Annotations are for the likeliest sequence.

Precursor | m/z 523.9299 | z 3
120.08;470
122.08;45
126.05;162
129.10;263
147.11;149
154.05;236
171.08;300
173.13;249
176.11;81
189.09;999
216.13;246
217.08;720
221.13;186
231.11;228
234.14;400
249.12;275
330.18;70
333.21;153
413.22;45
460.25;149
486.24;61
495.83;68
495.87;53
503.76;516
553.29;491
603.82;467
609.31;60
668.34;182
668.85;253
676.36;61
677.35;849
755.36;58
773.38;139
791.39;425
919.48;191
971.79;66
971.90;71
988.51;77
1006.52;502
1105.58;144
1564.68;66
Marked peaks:
- 147.11: y1 +K
- 234.14: y2 +S
- 333.21: y3 +V
- 676.36: y6 +NTQ
- 791.39: y7 +D
- 919.48: y8 +K
- 460.25: y8++
- 1006.52: y9 +S
- 503.76: y9++
- 1105.58: y10 +V
- 553.29: y10++
- 603.82: y11++ +T
- 677.35: y12++ +F
- 217.08: b2 +SE
- 129.10: y1-H2O
- 216.13: y2-H2O
- 773.38: y7-H2O
- 988.51: y9-H2O
- 668.34: y12-H2O++
- 189.09: a2
- 221.13: internal FT-CO
- 231.11: internal FT-H2O
- 249.12: internal FT
- 120.08: imm. F
- 668.85: y12-H2O++ M+1
ID: SEFTVSKDNTQVSK (high)
Modifications: none
Calculated mass: 1568.7682 Da
Mass error: -0.2 ppm
Share of listed intensity explained: 83%
Cleavages seen: 10 of 13
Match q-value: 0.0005
Protein: Dynein axonemal intermediate chain 4 (SS50377_13409, V6M0E5)
Location: 288-301
Residues the ladder does not order: S1-E2, N9-Q11

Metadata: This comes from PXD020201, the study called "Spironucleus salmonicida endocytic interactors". This one is from Spironucleus salmonicida. Recorded for this sample: extract: native anti-HA co-immunoprecipitation eluate. Digestion was done with trypsin. What were the spectra measured on? Orbitrap Fusion Lumos.